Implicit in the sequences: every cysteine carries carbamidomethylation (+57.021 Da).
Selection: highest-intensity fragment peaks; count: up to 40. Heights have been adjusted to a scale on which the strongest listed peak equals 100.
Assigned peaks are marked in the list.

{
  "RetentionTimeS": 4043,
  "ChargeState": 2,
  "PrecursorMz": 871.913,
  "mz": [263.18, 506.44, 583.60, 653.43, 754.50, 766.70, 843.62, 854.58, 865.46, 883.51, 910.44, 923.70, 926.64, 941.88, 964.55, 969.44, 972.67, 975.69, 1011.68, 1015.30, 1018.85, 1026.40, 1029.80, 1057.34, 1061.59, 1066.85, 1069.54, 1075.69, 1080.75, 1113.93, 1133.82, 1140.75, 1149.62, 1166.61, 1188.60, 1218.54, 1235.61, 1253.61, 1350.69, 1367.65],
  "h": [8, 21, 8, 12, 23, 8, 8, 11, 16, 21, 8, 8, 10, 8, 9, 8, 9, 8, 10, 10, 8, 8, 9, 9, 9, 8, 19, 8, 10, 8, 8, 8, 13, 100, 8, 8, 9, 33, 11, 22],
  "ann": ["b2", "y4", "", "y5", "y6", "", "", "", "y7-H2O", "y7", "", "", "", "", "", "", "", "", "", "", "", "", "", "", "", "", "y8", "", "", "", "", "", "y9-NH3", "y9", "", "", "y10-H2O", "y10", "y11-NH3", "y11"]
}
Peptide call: FDLNSPWETFPAYR, 0.99
Mods: none | Chemical formula: C83H111N19O23 | Calculated mass: 1741.8100 Da | Share of listed intensity explained: 57% | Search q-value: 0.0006 | From protein: NADH dehydrogenase [ubiquinone] iron-sulfur protein 3, mitochondrial (NDUFS3, A0A6J0UAU7) | Protein's organism: Pogona vitticeps | Measured neutral mass: 1741.811 Da | Residues whose order the peaks leave open: F1-D2, P11-R14

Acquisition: Species sampled: Pogona vitticeps. For digestion, trypsin was used. The peptides were measured on Orbitrap Fusion Lumos. Fragments were measured at unit resolution, so match them within 0.5 m/z.